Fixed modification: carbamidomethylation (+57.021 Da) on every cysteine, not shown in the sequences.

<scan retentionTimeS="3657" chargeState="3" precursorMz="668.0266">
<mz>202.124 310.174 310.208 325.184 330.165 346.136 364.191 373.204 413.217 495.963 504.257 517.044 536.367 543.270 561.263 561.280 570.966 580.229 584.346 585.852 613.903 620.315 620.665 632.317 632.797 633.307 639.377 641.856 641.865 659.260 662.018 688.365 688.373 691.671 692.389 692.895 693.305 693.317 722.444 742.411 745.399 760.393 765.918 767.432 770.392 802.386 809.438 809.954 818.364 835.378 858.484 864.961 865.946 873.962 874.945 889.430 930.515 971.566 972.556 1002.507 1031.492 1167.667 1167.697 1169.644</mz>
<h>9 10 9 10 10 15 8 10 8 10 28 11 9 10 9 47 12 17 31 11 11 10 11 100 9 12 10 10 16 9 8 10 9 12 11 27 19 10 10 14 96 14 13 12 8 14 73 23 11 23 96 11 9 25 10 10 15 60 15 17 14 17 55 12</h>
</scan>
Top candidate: not identified

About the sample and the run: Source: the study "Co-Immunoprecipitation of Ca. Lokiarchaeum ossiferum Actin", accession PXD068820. Species: Candidatus Lokiarchaeum ossiferum. Mild formaldehyde crosslinking, detergent lysis, anti-Lokiactin or IgG magnetic-bead IP; on-bead LysC/trypsin digestion, C18 StageTips; nanoLC (Aurora C18, 60 min gradient) on timsTOF HT in DDA-PASEF mode; FragPipe label-free quantification. Sample details: material: formaldehyde-crosslinked cell lysate; treatment: IgG beads (control); extract: immunoprecipitation, on-bead digest. The proteins underwent trypsin digestion. Instrument | timsTOF HT.